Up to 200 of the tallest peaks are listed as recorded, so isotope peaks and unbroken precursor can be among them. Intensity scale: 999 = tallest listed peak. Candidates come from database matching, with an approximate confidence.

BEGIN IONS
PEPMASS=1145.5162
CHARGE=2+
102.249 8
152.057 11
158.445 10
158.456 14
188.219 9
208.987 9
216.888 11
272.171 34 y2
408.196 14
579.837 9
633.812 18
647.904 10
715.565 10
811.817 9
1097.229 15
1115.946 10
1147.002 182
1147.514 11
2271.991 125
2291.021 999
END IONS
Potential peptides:
#1 ENELEEAVMSDRDTGAAAEPR (confidence 0.60)

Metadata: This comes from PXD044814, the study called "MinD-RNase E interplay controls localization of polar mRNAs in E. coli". The sample was taken from Escherichia coli. Recorded for this sample: strain: chi1488 (minicell-producing); material: minicells (cell poles); extract: anti-GFP pull-down of MS2-GFP-bound RNA, on-bead tryptic digest. The peptides come from proteins digested with trypsin. The peptides were measured on Q Exactive Plus. Fragments with a clear isotope pattern were recalculated as singly charged ions.